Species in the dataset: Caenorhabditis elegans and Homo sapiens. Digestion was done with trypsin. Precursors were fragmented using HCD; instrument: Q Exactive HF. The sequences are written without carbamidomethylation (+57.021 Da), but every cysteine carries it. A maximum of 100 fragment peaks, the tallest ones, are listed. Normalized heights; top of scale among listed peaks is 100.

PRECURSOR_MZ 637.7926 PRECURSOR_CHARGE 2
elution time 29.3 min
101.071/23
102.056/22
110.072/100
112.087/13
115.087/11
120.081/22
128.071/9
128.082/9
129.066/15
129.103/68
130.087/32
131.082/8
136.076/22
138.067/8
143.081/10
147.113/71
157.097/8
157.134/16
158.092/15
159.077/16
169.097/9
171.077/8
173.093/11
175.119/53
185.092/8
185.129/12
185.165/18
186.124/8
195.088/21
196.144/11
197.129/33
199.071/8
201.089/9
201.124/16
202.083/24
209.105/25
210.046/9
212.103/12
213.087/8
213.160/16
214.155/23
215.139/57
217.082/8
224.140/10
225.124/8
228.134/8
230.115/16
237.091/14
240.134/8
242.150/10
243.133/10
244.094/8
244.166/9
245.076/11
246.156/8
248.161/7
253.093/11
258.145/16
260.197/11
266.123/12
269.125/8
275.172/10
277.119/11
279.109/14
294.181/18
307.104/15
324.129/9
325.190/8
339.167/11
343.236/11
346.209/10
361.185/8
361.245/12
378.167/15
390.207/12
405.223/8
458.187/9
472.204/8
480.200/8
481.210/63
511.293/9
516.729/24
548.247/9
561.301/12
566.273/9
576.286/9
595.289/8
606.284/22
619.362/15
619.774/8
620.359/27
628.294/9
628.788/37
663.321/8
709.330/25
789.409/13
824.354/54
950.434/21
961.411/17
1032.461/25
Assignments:
175.119 y1 +R
361.185 y3 +GE
595.289 y5 +SF
709.330 y6 +N
824.354 y7 +D
961.411 y8 +H
481.210 y8^2+
1032.461 y9 +A
516.729 y9^2+
243.133 b2 +EI
158.092 y1-17
472.204 y8-18^2+
225.124 b2-18
548.247 b5-18
102.056 a1
215.139 a2
628.788 precursor-18^2+
324.129 internal AHD
110.072 immonium H
112.087 immonium R-17
120.081 immonium F
Proposed peptide: EIAHDNSFGER (0.99)
Molecular formula: C53H79N17O20
Error: +1.5 ppm
Matched intensity: 34%
Bond coverage: 7 of 10
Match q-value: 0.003
Protein: Semaphorin-2A (mab-20, Q95XP4)
Protein positions: 232-242
Measured neutral mass: 1273.571 Da
Stretches of unproven order: E1-I2, S7-F8, G9-E10